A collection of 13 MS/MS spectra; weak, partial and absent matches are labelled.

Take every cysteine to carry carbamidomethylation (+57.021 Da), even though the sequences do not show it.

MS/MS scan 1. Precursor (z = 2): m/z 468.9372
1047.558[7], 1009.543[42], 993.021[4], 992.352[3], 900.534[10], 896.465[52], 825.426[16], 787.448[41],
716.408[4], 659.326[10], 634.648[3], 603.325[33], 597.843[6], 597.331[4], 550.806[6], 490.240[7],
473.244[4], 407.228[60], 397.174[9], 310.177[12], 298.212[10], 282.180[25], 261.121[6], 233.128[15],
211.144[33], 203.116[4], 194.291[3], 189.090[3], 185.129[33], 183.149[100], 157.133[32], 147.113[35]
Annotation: none
ID: not identified

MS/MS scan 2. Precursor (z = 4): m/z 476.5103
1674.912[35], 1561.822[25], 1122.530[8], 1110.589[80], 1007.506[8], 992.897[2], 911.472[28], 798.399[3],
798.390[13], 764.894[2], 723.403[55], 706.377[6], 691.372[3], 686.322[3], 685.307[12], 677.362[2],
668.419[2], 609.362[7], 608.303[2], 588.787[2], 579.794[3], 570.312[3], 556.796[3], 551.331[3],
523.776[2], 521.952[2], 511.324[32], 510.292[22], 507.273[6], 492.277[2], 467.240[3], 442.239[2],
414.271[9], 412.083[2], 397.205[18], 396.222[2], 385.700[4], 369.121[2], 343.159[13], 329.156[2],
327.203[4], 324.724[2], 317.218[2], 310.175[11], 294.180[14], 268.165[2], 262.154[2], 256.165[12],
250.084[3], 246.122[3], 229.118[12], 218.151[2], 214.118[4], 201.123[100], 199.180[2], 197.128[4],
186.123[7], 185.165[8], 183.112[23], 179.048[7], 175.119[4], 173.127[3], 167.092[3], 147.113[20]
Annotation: 147.113 = y1, 294.180 = y2, 1007.506 = y8, 1122.530 = y9, 1561.822 = y13, 1674.912 = y14, 229.118 = b2, 551.331 = b5-H2O, 201.123 = a2
ID: EVIARIVDGSRFHEFK
Posterior probability: 85%
Close rivals: nothing close
Explained intensity: 33%; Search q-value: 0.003; Protein match: Probable methylcrotonoyl-CoA carboxylase beta chain, mitochondrial (mccc-2, P34385)

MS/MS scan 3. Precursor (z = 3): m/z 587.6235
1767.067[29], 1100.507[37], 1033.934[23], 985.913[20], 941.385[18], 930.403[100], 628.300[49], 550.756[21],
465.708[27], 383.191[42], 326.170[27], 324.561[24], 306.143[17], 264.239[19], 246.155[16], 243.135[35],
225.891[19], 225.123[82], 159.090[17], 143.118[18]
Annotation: 246.155 = y2, 628.300 = y6, 930.403 = y9, 465.708 = y9(2+), 1100.507 = y11, 550.756 = y11(2+), 243.135 = b2, 306.143 = y6-NH3(2+), 225.123 = b2-H2O, 326.170 = b3-H2O, 383.191 = b4-H2O
ID: [+42.0106]-SLTGFIGLGNMGGHMAR
Posterior probability: 90%
Close rivals: nothing close
Explained intensity: 71%; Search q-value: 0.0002; Protein match: Probable 3-hydroxyisobutyrate dehydrogenase, mitochondrial (B0250.5, Q9XTI0)

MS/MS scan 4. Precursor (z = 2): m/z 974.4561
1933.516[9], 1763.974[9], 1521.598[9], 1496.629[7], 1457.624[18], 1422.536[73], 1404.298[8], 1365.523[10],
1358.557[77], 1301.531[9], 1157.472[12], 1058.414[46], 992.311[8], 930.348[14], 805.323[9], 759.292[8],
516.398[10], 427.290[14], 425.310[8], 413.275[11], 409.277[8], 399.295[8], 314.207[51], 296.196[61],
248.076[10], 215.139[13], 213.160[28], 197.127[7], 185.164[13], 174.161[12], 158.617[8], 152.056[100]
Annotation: 759.292 = y6, 930.348 = y8, 1058.414 = y10, 1365.523 = y13, 1422.536 = y14, 1521.598 = y15, 215.139 = b2, 314.207 = b3, 427.290 = b4, 1157.472 = y11-CH4SO, 1301.531 = y13-CH4SO, 1358.557 = y14-CH4SO, 1457.624 = y15-CH4SO, 197.127 = b2-H2O, 296.196 = b3-H2O, 409.277 = b4-H2O, 399.295 = a4, 185.164 = int(VL-CO), 213.160 = int(VL), 413.275 = int(TVLV)
ID: ITVLVGGSYGAGNYGM[+15.9949]CGR
Posterior probability: 90%
Close rivals: nothing close
Explained intensity: 71%; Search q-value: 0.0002; Protein match: Probable methylcrotonoyl-CoA carboxylase beta chain, mitochondrial (mccc-2, P34385)

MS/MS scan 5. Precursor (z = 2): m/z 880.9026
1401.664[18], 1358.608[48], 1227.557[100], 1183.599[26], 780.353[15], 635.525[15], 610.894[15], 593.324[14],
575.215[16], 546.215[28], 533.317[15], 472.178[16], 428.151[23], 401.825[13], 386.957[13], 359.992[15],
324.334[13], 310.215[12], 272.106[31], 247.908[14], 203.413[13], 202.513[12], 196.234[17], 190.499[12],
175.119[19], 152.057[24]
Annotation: none
ID: unidentified

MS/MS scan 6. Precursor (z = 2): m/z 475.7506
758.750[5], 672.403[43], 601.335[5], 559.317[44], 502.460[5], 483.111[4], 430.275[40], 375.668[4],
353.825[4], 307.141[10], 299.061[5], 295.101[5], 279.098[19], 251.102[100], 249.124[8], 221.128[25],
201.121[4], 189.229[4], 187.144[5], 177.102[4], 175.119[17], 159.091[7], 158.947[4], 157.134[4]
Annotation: 175.119 = y1, 430.275 = y4, 559.317 = y5, 672.403 = y6, 279.098 = b2, 251.102 = a2
ID: DYLEAAIR
Posterior probability: 80%
Close rivals: nothing close

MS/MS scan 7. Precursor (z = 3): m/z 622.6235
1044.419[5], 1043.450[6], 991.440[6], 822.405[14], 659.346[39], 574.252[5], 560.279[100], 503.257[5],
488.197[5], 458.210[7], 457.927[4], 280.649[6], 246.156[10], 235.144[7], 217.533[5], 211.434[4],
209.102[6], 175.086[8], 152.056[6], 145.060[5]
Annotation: none
ID: unidentified

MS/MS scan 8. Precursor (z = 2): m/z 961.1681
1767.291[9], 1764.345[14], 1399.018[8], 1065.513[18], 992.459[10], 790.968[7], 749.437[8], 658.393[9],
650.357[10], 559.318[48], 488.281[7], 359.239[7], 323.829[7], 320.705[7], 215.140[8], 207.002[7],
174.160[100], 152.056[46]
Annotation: none
ID: no peptide assigned

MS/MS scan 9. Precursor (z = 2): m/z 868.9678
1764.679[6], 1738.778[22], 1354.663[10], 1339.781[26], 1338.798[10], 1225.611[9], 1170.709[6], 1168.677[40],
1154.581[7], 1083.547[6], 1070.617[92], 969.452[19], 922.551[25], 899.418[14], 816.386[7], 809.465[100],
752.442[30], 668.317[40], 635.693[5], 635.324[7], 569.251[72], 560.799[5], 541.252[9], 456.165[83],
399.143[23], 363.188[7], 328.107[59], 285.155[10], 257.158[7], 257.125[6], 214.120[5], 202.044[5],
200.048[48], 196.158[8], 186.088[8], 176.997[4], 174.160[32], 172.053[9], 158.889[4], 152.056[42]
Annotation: none
ID: no peptide assigned

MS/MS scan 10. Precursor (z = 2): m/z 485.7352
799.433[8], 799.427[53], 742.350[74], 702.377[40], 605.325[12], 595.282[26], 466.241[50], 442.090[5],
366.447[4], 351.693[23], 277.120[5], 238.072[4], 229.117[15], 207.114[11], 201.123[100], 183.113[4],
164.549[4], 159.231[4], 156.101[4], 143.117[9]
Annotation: 466.241 = y4, 595.282 = y5, 742.350 = y6, 229.117 = b2, 201.123 = a2, 277.120 = int(FE)
ID: DIFESFGR
Posterior probability: 80%
Close rivals: nothing close

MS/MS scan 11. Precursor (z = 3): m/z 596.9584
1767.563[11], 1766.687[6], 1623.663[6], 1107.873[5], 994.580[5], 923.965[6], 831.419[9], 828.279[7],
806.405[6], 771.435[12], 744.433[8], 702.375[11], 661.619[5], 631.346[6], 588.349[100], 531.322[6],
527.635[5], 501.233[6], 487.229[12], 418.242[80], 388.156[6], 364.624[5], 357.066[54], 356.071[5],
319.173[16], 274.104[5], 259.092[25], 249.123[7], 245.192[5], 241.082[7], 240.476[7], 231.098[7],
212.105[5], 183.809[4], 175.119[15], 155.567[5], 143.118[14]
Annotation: 175.119 = y1, 418.242 = y3, 531.322 = y4, 588.349 = y5
ID: MANYKSDYLDGIKDR
Posterior probability: 65%
Close rivals: nothing close

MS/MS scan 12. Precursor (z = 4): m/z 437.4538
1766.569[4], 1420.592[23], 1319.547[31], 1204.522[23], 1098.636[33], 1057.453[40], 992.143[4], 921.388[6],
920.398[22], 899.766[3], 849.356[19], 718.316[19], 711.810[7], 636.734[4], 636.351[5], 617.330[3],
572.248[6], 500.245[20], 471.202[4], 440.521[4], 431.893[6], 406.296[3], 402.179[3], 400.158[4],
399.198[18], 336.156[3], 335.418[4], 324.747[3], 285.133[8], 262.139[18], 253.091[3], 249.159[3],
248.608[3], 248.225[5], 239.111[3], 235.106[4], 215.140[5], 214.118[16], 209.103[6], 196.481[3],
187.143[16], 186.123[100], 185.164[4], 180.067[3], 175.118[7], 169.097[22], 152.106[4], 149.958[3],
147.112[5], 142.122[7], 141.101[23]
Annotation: none
ID: none found

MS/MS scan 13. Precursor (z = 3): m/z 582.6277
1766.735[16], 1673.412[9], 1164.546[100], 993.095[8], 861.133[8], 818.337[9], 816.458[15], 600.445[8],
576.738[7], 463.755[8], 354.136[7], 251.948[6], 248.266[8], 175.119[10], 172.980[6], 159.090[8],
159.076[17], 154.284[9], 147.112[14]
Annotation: none
ID: no peptide assigned

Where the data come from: Organism(s): Caenorhabditis elegans. The digesting enzyme was trypsin. MS used: Q Exactive. Fragment peaks have been charge-reduced to 1+ wherever their charge could be determined.